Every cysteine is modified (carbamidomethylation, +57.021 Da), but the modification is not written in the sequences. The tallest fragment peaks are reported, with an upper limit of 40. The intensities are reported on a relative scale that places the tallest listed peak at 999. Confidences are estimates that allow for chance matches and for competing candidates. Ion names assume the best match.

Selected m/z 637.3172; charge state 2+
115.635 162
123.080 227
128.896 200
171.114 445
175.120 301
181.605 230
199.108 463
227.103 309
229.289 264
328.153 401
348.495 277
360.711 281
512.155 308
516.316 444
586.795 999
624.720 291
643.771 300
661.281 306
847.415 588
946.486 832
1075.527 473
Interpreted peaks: 171.114 a2 | 175.120 y1 | 199.108 b2 | 227.103 PE internal | 328.153 b3 | 516.316 y4 | 586.795 y10^2 | 847.415 y7 | 946.486 y8 | 1075.527 y9
First choice: TPEVDTDIIDR
Probability: 99%
Molecular formula: C53H88N14O22; Theoretical neutral mass: 1272.6198 Da; Precursor error: +0.1 ppm; Share of listed intensity explained: 65%; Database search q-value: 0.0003; Source protein: Dynein beta chain, putative (PBANKA_1329200, A0A509ANT6); Location: 4110-4120; Organism: Plasmodium berghei; Precursor neutral mass: 1272.620 Da

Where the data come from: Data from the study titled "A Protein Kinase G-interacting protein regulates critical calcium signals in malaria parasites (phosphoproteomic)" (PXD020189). Sample: Plasmodium berghei ANKA. Conditions of this sample: strain: ANKA. The digestion used trypsin. Spectra were acquired on Orbitrap Fusion Lumos.